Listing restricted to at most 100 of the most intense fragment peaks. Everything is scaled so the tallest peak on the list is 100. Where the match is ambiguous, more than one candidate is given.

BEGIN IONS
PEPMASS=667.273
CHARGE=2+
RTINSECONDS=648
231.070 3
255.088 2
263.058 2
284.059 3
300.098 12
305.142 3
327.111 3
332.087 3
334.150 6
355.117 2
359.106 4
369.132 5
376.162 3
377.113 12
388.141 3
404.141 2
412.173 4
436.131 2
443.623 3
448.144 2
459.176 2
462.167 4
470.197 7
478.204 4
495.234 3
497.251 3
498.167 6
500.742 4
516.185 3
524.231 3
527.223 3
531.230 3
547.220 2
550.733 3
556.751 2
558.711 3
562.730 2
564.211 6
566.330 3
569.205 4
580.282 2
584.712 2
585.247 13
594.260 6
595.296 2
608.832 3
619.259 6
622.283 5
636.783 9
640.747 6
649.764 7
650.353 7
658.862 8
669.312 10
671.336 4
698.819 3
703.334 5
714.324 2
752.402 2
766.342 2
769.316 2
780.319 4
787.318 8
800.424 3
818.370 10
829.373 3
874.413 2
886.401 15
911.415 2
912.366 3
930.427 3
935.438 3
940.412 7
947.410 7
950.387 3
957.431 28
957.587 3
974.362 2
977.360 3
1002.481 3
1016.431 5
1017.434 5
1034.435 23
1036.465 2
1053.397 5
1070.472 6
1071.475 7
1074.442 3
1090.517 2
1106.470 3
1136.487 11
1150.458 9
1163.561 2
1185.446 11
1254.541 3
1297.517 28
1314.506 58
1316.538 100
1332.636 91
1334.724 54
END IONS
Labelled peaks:
703.33,y6
818.37,y7 +D
947.41,y8 +E
1034.44,y9 +S
516.19,b5
787.32,b7 +DR
886.40,b8 +V
957.43,b9 +A
1071.48,b10 +N
1016.43,y9-18
769.32,b7-18
940.41,b9-17
527.22,b10-18^2
585.25,b11-17^2
1017.43,y9-18+i
Candidate peptides:
1. [+26.0157]-DGTSEDRVANDE	80%
2. anything else	20%

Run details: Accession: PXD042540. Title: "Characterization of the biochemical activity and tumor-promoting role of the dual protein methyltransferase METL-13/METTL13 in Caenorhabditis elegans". Sample source (organism): Caenorhabditis elegans. Digest: Glu-C.